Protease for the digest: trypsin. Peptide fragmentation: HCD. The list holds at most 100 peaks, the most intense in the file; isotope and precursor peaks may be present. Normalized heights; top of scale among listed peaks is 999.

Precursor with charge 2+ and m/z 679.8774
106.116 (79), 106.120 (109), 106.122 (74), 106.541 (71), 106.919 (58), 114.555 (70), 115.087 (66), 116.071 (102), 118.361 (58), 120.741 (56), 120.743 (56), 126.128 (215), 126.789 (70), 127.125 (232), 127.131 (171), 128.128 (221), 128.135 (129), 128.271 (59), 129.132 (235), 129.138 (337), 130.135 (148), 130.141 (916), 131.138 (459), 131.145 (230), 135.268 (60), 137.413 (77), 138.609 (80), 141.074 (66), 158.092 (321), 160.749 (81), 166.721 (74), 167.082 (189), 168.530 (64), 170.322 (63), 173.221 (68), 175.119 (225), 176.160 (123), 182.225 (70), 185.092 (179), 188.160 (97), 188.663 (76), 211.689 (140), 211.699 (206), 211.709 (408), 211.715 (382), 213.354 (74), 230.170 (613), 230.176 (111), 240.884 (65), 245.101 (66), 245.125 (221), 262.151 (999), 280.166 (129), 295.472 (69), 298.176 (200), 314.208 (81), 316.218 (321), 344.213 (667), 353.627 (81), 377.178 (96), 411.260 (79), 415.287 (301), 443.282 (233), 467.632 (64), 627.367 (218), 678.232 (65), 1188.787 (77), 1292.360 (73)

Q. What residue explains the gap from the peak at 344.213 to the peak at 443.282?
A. They sit 99.069 apart, and that matches valine (V) (residue mass 99.068).

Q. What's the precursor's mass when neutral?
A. By the relation M = (m/z − 1.00728) × 2, M is 1357.740 Da.

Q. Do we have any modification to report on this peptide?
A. Yes, it bears a TMT 6/10/11-plex tag on the N-terminus.

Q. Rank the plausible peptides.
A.
  [+229.1629]-NVPSLLEDSR: 0.99

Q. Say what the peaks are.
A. 126.128 -> reporter, 127.125 -> reporter, 127.131 -> reporter, 128.128 -> reporter, 128.135 -> reporter, 129.132 -> reporter, 129.138 -> reporter, 130.135 -> reporter, 130.141 -> reporter, 131.138 -> reporter, 131.145 -> reporter, 158.092 -> y1-NH3+, 167.082 -> internal-PS-H2O, 175.119 -> y1+, 185.092 -> internal-PS, 230.170 -> intact tag, 245.125 -> y2-NH3+, 262.151 -> y2+, 280.166 -> internal-PSL-H2O, 298.176 -> internal-PSL, 314.208 -> internal-SLL, 316.218 -> a1+, 344.213 -> b1+, 377.178 -> y3+, 411.260 -> internal-PSLL, 415.287 -> a2+, 443.282 -> b2+, 627.367 -> b4+

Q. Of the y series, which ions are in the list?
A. y1, y2 and y3.

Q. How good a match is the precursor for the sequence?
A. The calculated value is m/z 679.8775, and the resulting error is -0.1 ppm.

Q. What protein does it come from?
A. Nucleolar protein 10 (l(2)34Fd, Q9V3P2), residues 469 to 478.